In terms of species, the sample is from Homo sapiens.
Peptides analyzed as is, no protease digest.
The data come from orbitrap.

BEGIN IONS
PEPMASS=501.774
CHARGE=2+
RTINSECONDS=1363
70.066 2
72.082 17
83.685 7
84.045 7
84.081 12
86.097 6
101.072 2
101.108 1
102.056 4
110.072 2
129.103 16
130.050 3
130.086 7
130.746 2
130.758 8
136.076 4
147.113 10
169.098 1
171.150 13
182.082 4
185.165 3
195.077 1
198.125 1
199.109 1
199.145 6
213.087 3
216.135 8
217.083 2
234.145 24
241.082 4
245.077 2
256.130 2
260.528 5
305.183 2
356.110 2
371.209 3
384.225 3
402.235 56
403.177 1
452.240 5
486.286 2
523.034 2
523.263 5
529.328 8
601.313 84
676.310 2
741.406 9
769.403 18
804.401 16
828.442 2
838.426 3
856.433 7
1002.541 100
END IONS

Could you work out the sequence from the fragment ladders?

From precursor m/z 501.774 and charge 2+, the neutral mass comes to 1001.533 Da.

Series: y; read from: C-terminus; start: water plus a proton (19.018):
y1 147.113: +128.095 = K
y2 234.145: +87.032 = S
y3 305.183: +71.038 = A
y4 402.235: +97.052 = P
y ion 804.401: +402.166 = residues left unassigned
Gap from the last y ion to MH+: 198.14 = tentatively V + V

The b series goes from the N-terminus, and its starting value is a proton (1.007):
b2 199.145: +198.138 = tentatively V + V
b4 486.286: +287.141 = a gap that fits M + R, or T + W (order open)
b5 601.313: +115.027 = D
b7 769.403: +168.090 = a gap that fits A + P (order open)
b8 856.433: +87.030 = S
What is left from the last b ion to MH+ less water: 128.10 = K

The steps fix [198.138][287.141]DPASK, where a mass stands for residues that they leave open.

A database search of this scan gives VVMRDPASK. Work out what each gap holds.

- VV: calculated 198.137, observed 198.138
- MR: calculated 287.142, observed 287.141
The whole peptide comes to 1001.533 Da, against 1001.533 measured.

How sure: 99%
Peak identities:
70.07  imm. P
72.08  imm. V
84.08  imm. K-NH3
101.11  imm. K
129.10  y1-H2O
130.09  y1-NH3
147.11  y1
169.10  internal PA
171.15  a2
199.15  b2
213.09  internal DP
216.14  y2-H2O
234.15  y2
256.13  internal PAS
305.18  y3
384.23  y4-H2O
402.24  y4
403.18  internal MRD
452.24  y8(2+)
486.29  b4
601.31  b5
741.41  a7
769.40  b7
804.40  y7
828.44  a8
838.43  b8-H2O
856.43  b8
1002.54  prec